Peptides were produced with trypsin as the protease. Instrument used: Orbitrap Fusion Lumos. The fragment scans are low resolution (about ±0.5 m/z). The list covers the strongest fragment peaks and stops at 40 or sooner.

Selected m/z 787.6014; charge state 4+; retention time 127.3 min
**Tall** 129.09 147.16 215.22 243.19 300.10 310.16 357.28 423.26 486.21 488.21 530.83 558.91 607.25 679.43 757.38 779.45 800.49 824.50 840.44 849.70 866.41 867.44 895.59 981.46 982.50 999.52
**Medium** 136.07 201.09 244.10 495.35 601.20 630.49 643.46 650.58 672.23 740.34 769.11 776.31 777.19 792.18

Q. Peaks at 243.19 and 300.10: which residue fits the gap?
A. The gap amounts to 56.91; the matching residue is glycine (G) at residue mass 57.02.

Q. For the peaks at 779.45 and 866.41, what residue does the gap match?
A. Taking the difference yields 86.96, in agreement with serine (S), residue mass 87.03.

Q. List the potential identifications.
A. LEGADDRLEADDS[+79.9663]DDLENIDSGDLALYK
Estimated confidence: 98%

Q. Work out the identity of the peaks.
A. 147.16 is y1, 310.16 is y2, 423.26 is y3, 607.25 is y5, 779.45 is y7, 866.41 is y8, 981.46 is y9, 243.19 is b2, 300.10 is b3, 486.21 is b5, 601.20 is b6, 757.38 is b7, 999.52 is b9, 650.58 is b12++, 792.18 is b14++, 129.09 is y1-H2O, 740.34 is b7-NH3, 800.49 is b15-H3PO4++, 215.22 is a2, 849.70 is b15++ or y22+++, 136.07 is Y immonium, 982.50 is y9 isotope

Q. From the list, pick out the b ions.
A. b2, b3, b5, b6, b7, b9, b12 and b14.

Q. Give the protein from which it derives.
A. Translation machinery-associated protein 17 (TMA17, Q12513), residues 56 to 83.

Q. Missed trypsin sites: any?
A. missed=1; after R7.